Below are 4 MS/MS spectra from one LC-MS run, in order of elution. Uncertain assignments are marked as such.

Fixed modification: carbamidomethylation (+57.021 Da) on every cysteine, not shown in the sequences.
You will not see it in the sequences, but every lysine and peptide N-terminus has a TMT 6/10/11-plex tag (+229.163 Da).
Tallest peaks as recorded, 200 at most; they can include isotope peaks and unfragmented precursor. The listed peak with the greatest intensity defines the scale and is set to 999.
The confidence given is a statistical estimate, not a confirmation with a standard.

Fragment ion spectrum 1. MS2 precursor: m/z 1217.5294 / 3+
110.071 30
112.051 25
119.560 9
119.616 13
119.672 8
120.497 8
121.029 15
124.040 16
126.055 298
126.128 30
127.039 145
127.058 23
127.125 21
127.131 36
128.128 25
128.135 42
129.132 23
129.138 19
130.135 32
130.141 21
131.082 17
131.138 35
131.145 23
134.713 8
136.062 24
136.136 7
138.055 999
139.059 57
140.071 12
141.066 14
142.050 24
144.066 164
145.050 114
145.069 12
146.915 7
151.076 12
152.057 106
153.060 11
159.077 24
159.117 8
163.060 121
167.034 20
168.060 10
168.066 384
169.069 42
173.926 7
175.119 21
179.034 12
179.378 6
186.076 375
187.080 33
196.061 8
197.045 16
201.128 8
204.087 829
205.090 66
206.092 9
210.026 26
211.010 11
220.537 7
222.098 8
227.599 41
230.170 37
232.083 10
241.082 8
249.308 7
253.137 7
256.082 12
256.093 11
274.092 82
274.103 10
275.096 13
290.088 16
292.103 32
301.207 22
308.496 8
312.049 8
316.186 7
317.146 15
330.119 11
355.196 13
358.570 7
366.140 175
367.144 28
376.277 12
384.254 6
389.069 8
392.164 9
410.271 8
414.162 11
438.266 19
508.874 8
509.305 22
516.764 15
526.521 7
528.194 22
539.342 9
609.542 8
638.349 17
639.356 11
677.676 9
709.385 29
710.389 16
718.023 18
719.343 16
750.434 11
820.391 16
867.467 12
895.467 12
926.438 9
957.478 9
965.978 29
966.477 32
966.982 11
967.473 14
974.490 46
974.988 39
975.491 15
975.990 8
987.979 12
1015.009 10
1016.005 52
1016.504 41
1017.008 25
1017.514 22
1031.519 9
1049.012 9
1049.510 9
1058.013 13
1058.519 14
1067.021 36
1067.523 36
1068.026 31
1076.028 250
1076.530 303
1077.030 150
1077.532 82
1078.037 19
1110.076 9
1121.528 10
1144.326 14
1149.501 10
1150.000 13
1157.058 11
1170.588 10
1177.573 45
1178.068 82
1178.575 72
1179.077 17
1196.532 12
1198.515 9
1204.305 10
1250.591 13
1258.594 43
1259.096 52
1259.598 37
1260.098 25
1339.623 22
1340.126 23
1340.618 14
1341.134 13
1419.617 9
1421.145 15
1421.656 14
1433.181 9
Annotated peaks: 175.119: y1+ | 301.207: b1+ | 438.266: b2+ | 509.305: b3+ | 638.349: b4+ | 709.385: b5+ | 355.196: b5++ | 895.467: b6+ | 516.764: b7++ | 867.467: a6+ | 138.055: HexNAc fragment oxonium | 144.066: HexNAc fragment oxonium | 168.066: HexNAc-2H2O oxonium | 186.076: HexNAc-H2O oxonium | 204.087: HexNAc oxonium | 366.140: HexHexNAc oxonium | 528.194: Hex2HexNAc oxonium | 974.490: Y0++ | 1076.028: Y1++ | 1177.573: Y2++ | 1258.594: Y3++ | 1339.623: Y4++ | 110.071: imm(H) | 230.170: tag ion | 126.128: tag reporter | 127.125: tag reporter | 127.131: tag reporter | 128.128: tag reporter | 128.135: tag reporter | 129.132: tag reporter | 129.138: tag reporter | 130.135: tag reporter | 130.141: tag reporter | 131.138: tag reporter | 131.145: tag reporter | 139.059: HexNAc fragment oxonium isotope | 145.069: HexNAc fragment oxonium isotope | 169.069: HexNAc-2H2O oxonium isotope | 187.080: HexNAc-H2O oxonium isotope | 205.090: HexNAc oxonium isotope | 206.092: HexNAc oxonium 2nd isotope | 367.144: HexHexNAc oxonium isotope | 639.356: b4+ isotope | 710.389: b5+ isotope | 974.988: Y0++ isotope | 975.491: Y0++ 2nd isotope | 975.990: Y0++ 3rd isotope | 1076.530: Y1++ isotope | 1077.030: Y1++ 2nd isotope | 1077.532: Y1++ 3rd isotope | 1178.068: Y2++ isotope | 1178.575: Y2++ 2nd isotope | 1179.077: Y2++ 3rd isotope | 1259.096: Y3++ isotope | 1259.598: Y3++ 2nd isotope | 1260.098: Y3++ 3rd isotope | 1340.126: Y4++ isotope | 1340.618: Y4++ 2nd isotope
First choice: AHAEAWHLYNSTYR with an N-glycan of about 1703 Da, composition not settled
Posterior probability: 90%
Not ruled out: nothing close

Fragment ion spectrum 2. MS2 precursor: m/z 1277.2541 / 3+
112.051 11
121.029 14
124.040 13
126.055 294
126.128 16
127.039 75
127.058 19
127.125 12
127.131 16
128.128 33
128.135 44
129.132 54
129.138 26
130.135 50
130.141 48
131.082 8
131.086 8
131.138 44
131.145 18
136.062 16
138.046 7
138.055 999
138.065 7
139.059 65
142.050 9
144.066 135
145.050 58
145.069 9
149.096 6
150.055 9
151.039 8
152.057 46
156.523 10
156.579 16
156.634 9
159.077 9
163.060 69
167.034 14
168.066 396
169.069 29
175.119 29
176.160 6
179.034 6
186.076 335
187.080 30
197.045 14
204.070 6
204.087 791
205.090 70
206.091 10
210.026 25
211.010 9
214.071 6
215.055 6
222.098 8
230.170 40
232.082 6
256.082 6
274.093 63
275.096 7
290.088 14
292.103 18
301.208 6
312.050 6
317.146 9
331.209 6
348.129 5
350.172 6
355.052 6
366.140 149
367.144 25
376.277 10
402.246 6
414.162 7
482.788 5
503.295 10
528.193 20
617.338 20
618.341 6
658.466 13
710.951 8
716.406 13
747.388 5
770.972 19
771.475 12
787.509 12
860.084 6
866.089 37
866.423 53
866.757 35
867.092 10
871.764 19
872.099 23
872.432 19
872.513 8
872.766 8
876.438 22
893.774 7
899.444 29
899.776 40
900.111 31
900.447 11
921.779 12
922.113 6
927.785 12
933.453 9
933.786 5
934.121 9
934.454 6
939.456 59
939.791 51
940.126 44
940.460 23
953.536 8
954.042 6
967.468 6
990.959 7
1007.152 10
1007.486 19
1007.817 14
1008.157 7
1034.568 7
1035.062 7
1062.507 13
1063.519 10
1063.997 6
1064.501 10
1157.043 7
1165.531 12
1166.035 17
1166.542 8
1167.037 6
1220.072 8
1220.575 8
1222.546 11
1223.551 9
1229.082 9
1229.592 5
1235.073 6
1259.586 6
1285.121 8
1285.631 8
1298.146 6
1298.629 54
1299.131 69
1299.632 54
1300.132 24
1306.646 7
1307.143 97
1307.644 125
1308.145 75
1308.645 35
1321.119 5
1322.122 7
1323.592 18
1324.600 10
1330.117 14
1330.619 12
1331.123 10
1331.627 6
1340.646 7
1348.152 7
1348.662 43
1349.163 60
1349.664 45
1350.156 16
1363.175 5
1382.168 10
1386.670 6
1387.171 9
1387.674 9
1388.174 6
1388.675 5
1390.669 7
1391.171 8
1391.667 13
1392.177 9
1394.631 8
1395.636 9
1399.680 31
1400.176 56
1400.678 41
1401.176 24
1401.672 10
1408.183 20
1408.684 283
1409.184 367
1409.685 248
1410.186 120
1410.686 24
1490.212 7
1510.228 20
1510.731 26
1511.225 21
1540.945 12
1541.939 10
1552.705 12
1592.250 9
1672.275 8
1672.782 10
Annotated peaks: nothing assigned
First choice: unassigned

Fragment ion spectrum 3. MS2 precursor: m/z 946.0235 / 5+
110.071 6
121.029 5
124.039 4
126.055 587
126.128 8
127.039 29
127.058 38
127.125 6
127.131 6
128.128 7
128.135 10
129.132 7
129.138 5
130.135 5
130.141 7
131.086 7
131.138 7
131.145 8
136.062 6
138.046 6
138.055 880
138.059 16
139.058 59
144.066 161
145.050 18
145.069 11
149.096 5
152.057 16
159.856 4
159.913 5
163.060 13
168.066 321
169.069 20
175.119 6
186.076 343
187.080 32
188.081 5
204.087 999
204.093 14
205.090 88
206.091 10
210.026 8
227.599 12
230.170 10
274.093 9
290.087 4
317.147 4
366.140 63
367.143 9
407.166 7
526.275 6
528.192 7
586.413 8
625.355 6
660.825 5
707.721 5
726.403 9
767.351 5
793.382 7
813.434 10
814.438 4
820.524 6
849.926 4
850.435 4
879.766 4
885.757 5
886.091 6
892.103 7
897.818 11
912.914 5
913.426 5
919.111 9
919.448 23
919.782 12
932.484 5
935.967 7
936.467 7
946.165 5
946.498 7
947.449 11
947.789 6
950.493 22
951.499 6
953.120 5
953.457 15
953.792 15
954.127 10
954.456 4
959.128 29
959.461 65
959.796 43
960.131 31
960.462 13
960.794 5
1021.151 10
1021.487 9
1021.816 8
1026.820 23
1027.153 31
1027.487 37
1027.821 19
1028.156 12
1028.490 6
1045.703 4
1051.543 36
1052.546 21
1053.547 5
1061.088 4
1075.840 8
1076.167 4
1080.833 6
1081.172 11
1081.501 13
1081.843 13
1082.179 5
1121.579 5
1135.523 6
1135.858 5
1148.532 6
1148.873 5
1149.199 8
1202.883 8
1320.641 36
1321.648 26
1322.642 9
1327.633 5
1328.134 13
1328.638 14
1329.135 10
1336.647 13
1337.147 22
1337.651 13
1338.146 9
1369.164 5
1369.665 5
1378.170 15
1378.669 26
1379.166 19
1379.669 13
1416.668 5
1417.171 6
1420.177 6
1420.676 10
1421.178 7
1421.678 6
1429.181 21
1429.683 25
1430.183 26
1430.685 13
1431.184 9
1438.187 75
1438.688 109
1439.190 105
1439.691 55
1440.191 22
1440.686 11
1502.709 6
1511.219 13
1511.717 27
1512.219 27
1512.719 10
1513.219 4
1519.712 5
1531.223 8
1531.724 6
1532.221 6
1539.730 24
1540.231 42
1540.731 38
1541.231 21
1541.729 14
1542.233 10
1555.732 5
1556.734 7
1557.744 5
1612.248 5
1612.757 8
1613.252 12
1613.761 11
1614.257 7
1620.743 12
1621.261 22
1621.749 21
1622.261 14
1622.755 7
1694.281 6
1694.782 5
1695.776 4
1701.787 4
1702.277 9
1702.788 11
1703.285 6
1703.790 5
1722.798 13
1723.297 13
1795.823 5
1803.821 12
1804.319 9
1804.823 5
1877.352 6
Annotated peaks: nothing assigned
First choice: not identified

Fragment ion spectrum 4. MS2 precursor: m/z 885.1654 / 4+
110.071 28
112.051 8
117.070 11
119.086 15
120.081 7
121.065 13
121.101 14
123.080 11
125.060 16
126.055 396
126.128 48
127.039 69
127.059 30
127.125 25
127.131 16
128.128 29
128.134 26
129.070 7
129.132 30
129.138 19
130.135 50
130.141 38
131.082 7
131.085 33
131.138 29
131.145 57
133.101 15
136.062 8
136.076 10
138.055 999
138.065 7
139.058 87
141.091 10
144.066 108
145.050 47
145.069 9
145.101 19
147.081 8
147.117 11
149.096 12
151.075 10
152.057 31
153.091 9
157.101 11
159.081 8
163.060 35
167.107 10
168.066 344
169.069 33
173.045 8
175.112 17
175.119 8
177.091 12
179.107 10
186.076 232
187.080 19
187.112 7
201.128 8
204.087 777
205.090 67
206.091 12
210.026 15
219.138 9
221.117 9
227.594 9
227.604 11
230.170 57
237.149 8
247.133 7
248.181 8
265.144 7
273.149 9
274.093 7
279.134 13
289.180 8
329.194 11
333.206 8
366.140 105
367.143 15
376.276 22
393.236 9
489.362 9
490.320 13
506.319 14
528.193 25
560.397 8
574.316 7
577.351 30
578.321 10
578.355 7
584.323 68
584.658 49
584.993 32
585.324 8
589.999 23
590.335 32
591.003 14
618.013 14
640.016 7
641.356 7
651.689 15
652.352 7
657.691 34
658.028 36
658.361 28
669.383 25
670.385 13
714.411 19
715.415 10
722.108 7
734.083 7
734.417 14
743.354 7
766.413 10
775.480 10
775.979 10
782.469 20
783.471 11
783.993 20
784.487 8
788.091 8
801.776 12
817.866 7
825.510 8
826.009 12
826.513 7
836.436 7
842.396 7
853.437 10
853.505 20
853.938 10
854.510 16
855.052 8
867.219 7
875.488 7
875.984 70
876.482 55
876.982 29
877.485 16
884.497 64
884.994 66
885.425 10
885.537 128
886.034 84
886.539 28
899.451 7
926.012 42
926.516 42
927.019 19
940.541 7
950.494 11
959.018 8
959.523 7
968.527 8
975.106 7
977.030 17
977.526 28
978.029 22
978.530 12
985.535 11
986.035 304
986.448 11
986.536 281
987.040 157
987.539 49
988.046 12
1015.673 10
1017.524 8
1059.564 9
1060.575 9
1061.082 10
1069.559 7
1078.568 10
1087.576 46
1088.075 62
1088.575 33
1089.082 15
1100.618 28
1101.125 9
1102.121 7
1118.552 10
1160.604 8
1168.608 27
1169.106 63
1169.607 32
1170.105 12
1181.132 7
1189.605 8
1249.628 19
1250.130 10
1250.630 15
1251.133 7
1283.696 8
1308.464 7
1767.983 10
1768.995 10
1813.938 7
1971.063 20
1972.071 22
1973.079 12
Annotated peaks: 376.276: y1+ | 490.320: y2+ | 577.351: y3+ | 714.411: y4+ | 506.319: b2+ | 669.383: b3+ | 782.469: b4+ | 853.505: b5+ | 825.510: a5+ | 138.055: HexNAc fragment oxonium | 144.066: HexNAc fragment oxonium | 168.066: HexNAc-2H2O oxonium | 186.076: HexNAc-H2O oxonium | 204.087: HexNAc oxonium | 366.140: HexHexNAc oxonium | 528.193: Hex2HexNAc oxonium | 589.999: Y0+++ | 657.691: Y1+++ | 986.035: Y1++ | 1087.576: Y2++ | 1168.608: Y3++ | 1249.628: Y4++ | 1971.063: Y1+ | 110.071: imm(H) | 230.170: tag ion | 126.128: tag reporter | 127.125: tag reporter | 127.131: tag reporter | 128.128: tag reporter | 128.134: tag reporter | 129.132: tag reporter | 129.138: tag reporter | 130.135: tag reporter | 130.141: tag reporter | 131.138: tag reporter | 131.145: tag reporter | 139.058: HexNAc fragment oxonium isotope | 145.069: HexNAc fragment oxonium isotope | 169.069: HexNAc-2H2O oxonium isotope | 187.080: HexNAc-H2O oxonium isotope | 205.090: HexNAc oxonium isotope | 206.091: HexNAc oxonium 2nd isotope | 367.143: HexHexNAc oxonium isotope | 578.355: y3+ isotope | 590.335: Y0+++ isotope | 658.028: Y1+++ isotope | 658.361: Y1+++ 2nd isotope | 670.385: b3+ isotope | 715.415: y4+ isotope | 783.471: b4+ isotope | 826.513: a5+ isotope | 854.510: b5+ isotope | 986.536: Y1++ isotope | 987.040: Y1++ 2nd isotope | 987.539: Y1++ 3rd isotope | 1088.075: Y2++ isotope | 1088.575: Y2++ 2nd isotope | 1089.082: Y2++ 3rd isotope | 1169.106: Y3++ isotope | 1169.607: Y3++ 2nd isotope | 1170.105: Y3++ 3rd isotope | 1250.130: Y4++ isotope | 1250.630: Y4++ 2nd isotope | 1251.133: Y4++ 3rd isotope | 1972.071: Y1+ isotope | 1973.079: Y1+ 2nd isotope
First choice: YLYLASNHSNK, glycosylated (about 1769 Da of glycan, composition uncertain), taking the precursor as the M+1 isotope peak
Posterior probability: 90%
Not ruled out: nothing close

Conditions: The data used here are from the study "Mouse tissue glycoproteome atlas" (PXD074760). The specimen is from Mus musculus. This study builds a tissue-resolved N-glycoproteome and proteome atlas of adult male and female C57BL/6N mice across 19 tissues to find sex-linked glycosylation differences. For each tissue, digests from five male and five female mice plus a pooled reference were TMT11plex-labelled, then analysed as HILIC-enriched glycopeptide and unenriched peptide fractions. Sample conditions: strain: C57BL/6N; material: small intestine; extract: glycopeptide enriched (ZIC-HILIC); sex: 5 male and 5 female mice plus pooled reference in one TMT set. The digestion used trypsin. Recorded with HCD fragmentation (instrument: Orbitrap Exploris 240).